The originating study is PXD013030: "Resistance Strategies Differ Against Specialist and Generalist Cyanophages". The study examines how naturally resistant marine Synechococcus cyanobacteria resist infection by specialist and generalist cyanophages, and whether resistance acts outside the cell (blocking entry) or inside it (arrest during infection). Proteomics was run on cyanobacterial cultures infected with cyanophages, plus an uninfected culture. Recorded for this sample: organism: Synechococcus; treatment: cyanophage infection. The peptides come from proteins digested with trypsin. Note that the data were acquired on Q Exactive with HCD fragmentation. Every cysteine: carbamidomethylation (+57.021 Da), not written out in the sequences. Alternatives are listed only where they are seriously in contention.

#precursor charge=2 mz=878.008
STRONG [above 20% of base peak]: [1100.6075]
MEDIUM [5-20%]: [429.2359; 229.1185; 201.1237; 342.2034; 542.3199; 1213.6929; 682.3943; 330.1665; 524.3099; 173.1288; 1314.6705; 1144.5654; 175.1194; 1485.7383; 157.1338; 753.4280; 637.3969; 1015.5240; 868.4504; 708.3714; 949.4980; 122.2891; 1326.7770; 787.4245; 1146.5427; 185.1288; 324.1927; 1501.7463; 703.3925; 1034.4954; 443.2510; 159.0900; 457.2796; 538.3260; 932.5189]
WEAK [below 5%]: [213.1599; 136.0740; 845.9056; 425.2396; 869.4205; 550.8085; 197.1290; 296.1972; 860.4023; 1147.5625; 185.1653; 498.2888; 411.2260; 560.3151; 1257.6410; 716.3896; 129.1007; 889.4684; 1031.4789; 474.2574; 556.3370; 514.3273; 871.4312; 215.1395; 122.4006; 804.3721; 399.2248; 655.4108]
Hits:
1. TVEVLLPAGSTLAGASLR	90%
Modified residues: none; Calculated mass: 1753.9938 Da; Cleavages seen: 7 of 17; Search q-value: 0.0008; Neutral mass: 1754.001 Da
Peak identities: 157.1338 is int(LA-CO), 173.1288 is a2, 175.1194 is y1, 185.1288 is int(LA), 185.1653 is int(VL-CO), 197.1290 is int(TL-H2O), 201.1237 is b2, 213.1599 is int(VL), 215.1395 is int(TL), 229.1185 is int(VE), 324.1927 is int(EVL-H2O), 330.1665 is b3, 342.2034 is int(EVL), 411.2260 is b4-H2O, 429.2359 is b4, 514.3273 is a5, 524.3099 is b5-H2O, 542.3199 is b5, 550.8085 is y12++, 637.3969 is b6-H2O, 655.4108 is b6, 932.5189 is y10, 1100.6075 is y12, 1213.6929 is y13, 1326.7770 is y14